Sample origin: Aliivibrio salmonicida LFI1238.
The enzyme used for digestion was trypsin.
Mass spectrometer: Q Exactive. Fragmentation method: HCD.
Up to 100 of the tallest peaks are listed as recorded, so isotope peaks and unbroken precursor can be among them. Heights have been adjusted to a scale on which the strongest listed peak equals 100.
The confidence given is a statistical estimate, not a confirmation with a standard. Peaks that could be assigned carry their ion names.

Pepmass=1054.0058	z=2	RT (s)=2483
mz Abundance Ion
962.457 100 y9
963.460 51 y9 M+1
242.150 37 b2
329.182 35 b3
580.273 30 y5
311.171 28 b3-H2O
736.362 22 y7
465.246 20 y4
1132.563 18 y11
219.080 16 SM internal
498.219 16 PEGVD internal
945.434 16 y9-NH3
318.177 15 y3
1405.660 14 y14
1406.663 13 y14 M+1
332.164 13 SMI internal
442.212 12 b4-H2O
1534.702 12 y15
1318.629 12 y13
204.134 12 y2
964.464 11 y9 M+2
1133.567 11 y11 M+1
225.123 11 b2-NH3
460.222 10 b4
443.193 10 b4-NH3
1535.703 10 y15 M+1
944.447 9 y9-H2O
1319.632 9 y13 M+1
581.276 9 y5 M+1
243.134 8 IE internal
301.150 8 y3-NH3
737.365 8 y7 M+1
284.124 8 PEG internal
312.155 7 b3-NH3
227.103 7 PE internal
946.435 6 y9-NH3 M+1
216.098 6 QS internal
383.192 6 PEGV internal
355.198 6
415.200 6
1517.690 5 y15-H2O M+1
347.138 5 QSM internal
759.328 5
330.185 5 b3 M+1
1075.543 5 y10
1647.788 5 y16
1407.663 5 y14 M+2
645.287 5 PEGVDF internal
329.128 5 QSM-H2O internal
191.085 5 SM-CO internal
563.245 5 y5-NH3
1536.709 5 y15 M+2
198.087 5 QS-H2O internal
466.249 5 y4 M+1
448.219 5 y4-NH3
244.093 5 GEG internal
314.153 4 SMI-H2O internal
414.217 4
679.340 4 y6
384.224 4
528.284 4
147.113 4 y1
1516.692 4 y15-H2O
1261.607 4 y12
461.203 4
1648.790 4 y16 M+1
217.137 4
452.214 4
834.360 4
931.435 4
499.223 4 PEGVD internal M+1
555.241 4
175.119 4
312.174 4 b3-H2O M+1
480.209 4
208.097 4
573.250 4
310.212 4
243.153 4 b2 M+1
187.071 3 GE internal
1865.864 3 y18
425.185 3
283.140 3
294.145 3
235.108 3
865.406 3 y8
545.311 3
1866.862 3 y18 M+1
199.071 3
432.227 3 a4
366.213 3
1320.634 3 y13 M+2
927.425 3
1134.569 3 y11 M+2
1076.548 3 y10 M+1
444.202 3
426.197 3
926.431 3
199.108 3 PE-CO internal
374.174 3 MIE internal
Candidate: LQSMIESGEGLPEGVDFNGK, very high
Modified residues: none
Chemical formula: C90H143N23O33S
Observed mass: 2105.997 Da
Residues whose order the peaks leave open: L1-Q2